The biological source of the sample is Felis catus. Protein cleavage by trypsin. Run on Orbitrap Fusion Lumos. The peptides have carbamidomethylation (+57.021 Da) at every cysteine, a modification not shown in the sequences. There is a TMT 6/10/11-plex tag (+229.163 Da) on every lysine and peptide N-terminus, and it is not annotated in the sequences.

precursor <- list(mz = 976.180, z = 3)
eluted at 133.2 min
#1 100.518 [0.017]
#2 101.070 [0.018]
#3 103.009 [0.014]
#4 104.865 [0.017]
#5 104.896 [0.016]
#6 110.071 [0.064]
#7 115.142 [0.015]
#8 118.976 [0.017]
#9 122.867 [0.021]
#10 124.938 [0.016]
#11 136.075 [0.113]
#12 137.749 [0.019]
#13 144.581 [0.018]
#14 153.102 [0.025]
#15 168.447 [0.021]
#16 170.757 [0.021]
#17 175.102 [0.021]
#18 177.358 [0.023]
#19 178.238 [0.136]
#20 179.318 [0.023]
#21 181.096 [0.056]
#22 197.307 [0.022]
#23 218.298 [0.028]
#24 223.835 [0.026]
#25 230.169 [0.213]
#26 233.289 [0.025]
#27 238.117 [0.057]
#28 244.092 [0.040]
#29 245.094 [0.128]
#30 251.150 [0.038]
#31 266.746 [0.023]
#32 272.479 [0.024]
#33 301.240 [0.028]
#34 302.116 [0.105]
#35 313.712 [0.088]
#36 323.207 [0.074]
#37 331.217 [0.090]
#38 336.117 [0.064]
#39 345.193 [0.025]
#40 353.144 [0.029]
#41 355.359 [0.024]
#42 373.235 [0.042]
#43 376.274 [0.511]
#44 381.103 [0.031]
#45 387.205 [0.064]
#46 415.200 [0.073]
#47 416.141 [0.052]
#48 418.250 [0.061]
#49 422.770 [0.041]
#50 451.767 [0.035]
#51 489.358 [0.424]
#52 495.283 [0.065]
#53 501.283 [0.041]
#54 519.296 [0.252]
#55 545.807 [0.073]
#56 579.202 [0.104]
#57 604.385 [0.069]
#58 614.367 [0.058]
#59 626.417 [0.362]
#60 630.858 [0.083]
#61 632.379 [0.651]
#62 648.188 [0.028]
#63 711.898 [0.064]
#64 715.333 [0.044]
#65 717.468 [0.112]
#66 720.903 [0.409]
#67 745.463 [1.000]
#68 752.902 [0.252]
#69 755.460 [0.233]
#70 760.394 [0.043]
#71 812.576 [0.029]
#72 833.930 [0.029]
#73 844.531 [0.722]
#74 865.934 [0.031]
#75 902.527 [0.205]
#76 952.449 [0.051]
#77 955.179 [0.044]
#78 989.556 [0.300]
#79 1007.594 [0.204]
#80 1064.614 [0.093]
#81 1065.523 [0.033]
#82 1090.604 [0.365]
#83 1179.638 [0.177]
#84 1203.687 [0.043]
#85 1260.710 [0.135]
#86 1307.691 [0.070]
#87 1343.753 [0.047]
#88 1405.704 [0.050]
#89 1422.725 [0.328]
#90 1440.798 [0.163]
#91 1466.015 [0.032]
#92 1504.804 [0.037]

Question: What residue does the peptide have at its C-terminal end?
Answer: Lysine (K).

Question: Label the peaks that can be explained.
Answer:
376.274 → y1 +K
489.358 → y2 +L
626.417 → y3 +H
313.712 → y3++
755.460 → y4 +E
902.527 → y5 +F
451.767 → y5++
989.556 → y6 +S
495.283 → y6++
1090.604 → y7 +T
545.807 → y7++
1203.687 → y8 +L
1260.710 → y9 +G
630.858 → y9++
1504.804 → y11 +PM[+15.9949]
752.902 → y11++
331.217 → b1 +T
418.250 → b2 +S
519.296 → b3 +T
632.379 → b4 +L
745.463 → b5 +I
844.531 → b6 +V
1007.594 → b7 +Y
1064.614 → b8 +G
1179.638 → b9 +D
1307.691 → b10 +Q
1422.725 → b11 +D
1343.753 → y10-CH4SO
1440.798 → y11-CH4SO
720.903 → y11-CH4SO++
865.934 → y13-NH3++
501.283 → b3-H2O
614.367 → b4-H2O
1405.704 → b11-NH3
604.385 → a4
717.468 → a5
244.092 → internal-DQ
245.094 → internal-PM[+15.9949]
251.150 → internal-HL
302.116 → internal-PM[+15.9949]G
336.117 → internal-YGD
415.200 → internal-PM[+15.9949]GL
416.141 → internal-GDQD
101.070 → imm Q
110.071 → imm H
136.075 → imm Y
230.169 → whole tag

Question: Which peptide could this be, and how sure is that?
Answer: TSTLIVYGDQDPM[+15.9949]GLTSFEHLK 0.99

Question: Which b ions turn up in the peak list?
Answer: b1, b2, b3, b4, b5, b6, b7, b8, b9, b10 and b11.

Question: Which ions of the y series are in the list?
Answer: y1, y2, y3, y4, y5, y6, y7, y8, y9 and y11.

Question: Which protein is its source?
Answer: Putative protein-lysine deacylase ABHD14B (ABHD14B, A0ABI8A1N4), residues 152 to 173.

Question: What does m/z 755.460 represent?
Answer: The ion at m/z 755.460 is y4, corresponding to the last 4 residues (EHLK), charge 1+.